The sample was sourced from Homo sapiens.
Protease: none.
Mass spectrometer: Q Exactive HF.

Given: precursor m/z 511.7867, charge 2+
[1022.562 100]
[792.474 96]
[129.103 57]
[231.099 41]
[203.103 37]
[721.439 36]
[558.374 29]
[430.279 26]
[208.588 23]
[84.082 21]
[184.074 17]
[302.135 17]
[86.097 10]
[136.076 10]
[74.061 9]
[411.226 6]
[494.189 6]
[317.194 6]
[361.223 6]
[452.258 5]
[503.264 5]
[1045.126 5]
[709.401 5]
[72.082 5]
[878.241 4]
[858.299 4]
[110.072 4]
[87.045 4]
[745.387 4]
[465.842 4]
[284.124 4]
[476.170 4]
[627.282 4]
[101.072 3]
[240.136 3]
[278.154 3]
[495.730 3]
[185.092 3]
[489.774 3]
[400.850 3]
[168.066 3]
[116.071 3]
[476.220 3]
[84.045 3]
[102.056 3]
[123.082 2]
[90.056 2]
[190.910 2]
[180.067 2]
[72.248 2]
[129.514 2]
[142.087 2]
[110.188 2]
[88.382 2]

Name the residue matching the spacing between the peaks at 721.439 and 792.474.
The match is alanine (A): gap 71.035, residue mass 71.037.

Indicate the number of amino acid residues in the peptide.
A total of 9 residues.

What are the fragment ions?
a1 = 74.061, imm(E-18) = 84.045, imm(K-17) = 84.082, imm(L/I) = 86.097, y1 = 90.056, imm(E) = 102.056, imm(Y) = 136.076, a2 = 203.103, b2 = 231.099, b3-18 = 284.124, b3 = 302.135, y3 = 317.194, y6^2+ = 361.223, y4 = 430.279, y8-18^2+ = 452.258, y5 = 558.374, y6 = 721.439, y7 = 792.474, parent = 1022.562

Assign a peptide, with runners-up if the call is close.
{"TEAYKLRAA": 0.99}